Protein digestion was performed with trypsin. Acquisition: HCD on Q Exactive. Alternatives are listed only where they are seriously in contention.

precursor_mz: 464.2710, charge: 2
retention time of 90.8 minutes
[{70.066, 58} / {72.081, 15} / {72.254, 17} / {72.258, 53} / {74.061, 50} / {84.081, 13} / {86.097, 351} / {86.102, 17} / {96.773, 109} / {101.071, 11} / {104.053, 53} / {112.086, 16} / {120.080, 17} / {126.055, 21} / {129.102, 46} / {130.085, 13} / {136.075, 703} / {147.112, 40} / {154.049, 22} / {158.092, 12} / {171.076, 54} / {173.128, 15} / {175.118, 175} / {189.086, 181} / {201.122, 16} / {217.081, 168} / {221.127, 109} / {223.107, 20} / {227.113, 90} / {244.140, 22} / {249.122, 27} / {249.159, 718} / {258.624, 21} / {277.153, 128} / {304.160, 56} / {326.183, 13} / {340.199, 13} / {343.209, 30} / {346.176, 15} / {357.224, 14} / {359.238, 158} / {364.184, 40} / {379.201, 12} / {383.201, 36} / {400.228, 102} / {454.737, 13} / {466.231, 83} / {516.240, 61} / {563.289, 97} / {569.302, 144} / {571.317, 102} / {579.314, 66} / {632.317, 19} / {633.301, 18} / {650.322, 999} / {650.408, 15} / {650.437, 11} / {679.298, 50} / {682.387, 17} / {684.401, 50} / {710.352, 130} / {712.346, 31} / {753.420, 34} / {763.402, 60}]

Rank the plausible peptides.
SRLPDLAR
Reliability: very strong

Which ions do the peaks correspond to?
175.118 -> y1 +R | 359.238 -> y3 +LA | 571.317 -> y5 +PD | 684.401 -> y6 +L | 244.140 -> b2 +SR | 357.224 -> b3 +L | 569.302 -> b5 +PD | 682.387 -> b6 +L | 753.420 -> b7 +A | 158.092 -> y1-NH3 | 227.113 -> b2-NH3 | 340.199 -> b3-NH3 | 70.066 -> Imm-P | 86.097 -> Imm-L/I | 112.086 -> Imm-R-NH3